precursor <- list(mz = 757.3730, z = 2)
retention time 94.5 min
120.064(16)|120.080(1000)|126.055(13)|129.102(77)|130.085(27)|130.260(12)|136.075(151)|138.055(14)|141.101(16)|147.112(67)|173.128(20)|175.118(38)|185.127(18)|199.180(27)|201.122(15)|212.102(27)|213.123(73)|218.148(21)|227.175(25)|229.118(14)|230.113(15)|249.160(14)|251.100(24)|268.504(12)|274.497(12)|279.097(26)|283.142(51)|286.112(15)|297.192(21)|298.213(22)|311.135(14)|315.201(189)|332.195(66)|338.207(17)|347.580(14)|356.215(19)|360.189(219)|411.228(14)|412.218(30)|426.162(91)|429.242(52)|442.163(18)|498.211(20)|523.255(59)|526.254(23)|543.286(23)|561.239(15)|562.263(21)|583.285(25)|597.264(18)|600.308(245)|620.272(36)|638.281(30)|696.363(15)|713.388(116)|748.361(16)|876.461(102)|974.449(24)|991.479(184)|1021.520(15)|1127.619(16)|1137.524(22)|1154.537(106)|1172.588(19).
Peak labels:
y(1) +K 147.112
y(2) +A 218.148
y(3) +P 315.201
y(4) +N 429.242
y(5) +N 543.286
y(6) +G 600.308
y(7) +I 713.388
y(8) +Y 876.461
y(9) +D 991.479
y(10) +Y 1154.537
b(2) +(fo)-LA 213.123
b(3) +F 360.189
b(4) +Y 523.255
b(5) +D 638.281
y(1)-H2O 129.102
y(1)-NH3 130.085
y(2)-NH3 201.122
y(3)-H2O 297.192
y(4)-NH3 412.218
y(5)-NH3 526.254
y(6)-NH3 583.285
y(7)-NH3 696.363
y(9)-NH3 974.449
y(10)-NH3 1137.524
b(5)-H2O 620.272
a(2) 185.127
a(3) 332.195
prec-H2O++ 748.361
NP internal 212.102
YD-CO internal 251.100
YD internal 279.097
FY-CO internal 283.142
GNN internal 286.112
FY internal 311.135
FYD internal 426.162
Imm-F 120.080
Imm-Y 136.075
Suggested sequence: (fo)-LAFYDYIGNNPAK
Confidence: strong, 90%
Next best: nothing close
Modifications: formylation on the N-terminus | Monoisotopic mass: 1512.7249 Da | Share of listed intensity explained: 87% | Bond coverage: 11 of 12 | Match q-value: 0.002 | Measured neutral mass: 1512.731 Da | Stretches of unproven order: L1-A2

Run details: Sample details: organism: Undaria pinnatifida; medium: Provasoli enriched seawater; extract: acid-extracted histones, in-gel trypsin digest; method: Orbitrap Astral, data-dependent acquisition. Proteolytic enzyme: trypsin. Fragmentation mode: HCD.